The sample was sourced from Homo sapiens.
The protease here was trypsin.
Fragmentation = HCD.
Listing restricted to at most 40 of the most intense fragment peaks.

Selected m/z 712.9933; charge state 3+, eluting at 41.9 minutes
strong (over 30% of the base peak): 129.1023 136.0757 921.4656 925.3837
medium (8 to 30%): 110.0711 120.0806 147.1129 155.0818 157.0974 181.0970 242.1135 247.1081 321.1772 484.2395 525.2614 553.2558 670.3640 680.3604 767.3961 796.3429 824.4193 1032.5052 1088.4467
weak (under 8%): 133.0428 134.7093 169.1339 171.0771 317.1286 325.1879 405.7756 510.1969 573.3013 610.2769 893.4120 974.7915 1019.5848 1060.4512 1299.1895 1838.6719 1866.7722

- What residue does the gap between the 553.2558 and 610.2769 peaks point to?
  The residue mass of glycine (G) is 57.0215, which matches the gap of 57.0211.

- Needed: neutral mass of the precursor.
  Using (m/z − 1.00728) × 3, the mass is 2135.958 Da.

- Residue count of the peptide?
  The peptide has 20 residues.

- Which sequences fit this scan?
  GVC[Carbamidomethyl]VHGN[Deamidated]AEYQPGSPVYSSK
Assignment confidence: 99%
Runners-up: none found

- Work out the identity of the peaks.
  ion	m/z
y1	147.1129
y3	321.1772
y4	484.2395
y6	680.3604
y7	767.3961
y8	824.4193
y9	921.4656
y10^2	525.2614
b2	157.0974
b3	317.1286
b5	553.2558
b6	610.2769
b8	796.3429
b9	925.3837
b10	1088.4467
y10-NH3	1032.5052
a2	129.1023
a10	1060.4512
int PG	155.0818
int PGS	242.1135
imm. H	110.0711
imm. C(cam)	133.0428
imm. Y	136.0757

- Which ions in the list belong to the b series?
  b2, b3, b5, b6, b8, b9 and b10.